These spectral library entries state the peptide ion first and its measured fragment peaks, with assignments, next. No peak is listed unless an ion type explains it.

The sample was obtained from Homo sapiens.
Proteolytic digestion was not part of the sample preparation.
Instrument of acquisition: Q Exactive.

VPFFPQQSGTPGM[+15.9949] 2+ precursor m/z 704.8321
102.0555 63 y1-64
104.0533 74 Imm-M
120.0811 349 Imm-F
155.0816 172 int(PG)
159.0767 102 y2-64
166.0531 386 y1
169.1336 92 a2
197.1287 127 b2
217.1337 124 int(PF-28)
223.0748 436 y2
226.1187 149 int(PQ)
245.1286 240 int(PF)
256.1292 177 y3-64
320.1276 999 y3
326.1852 47 b3-18
344.1971 120 b3
354.1771 204 int(PQQ)
392.1960 169 int(PFF)
441.2104 52 int(PQQS)
460.1849 70 y5-18
463.2713 112 a4
491.2657 117 b4
599.2784 50 int(PQQSGT)
716.3810 40 b6
745.3700 45 int(PFFPQQ)
844.4294 41 b7
900.3825 67 y9-18
913.4496 41 b8-18
1071.5200 74 b10-18
Confidence in the match: 99%